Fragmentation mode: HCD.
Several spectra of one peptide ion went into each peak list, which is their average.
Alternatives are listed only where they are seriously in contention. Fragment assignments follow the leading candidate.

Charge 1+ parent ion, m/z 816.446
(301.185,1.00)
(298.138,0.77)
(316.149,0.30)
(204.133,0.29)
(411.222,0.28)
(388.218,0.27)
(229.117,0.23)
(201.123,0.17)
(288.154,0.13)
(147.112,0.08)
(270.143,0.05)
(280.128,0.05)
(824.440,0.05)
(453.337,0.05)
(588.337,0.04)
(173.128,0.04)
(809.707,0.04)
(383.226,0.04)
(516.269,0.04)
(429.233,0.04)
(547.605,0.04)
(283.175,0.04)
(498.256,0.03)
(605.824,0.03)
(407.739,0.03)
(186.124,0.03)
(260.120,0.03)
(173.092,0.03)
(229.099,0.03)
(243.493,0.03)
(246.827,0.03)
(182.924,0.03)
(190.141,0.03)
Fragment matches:
y3	301.185
b3	316.149
y2	204.133
b4-H2O	411.222
y4	388.218
b2	229.117
a2	201.123
a3	288.154
y1	147.112
y6	588.337
b5	516.269
b4	429.233
y3-H2O	283.175
b5-H2O	498.256
y2-H2O	186.124
Candidate: S[+27.9949]LSLSPGK
Confidence: 0.90
Other contenders: [+27.9949]-SLSLSPGK (0.05)
PTMs: formylation on S1 | Monoisotopic mass: 815.4389 Da | Cleavages seen: 6 of 7 | Residues the ladder does not order: S1-L2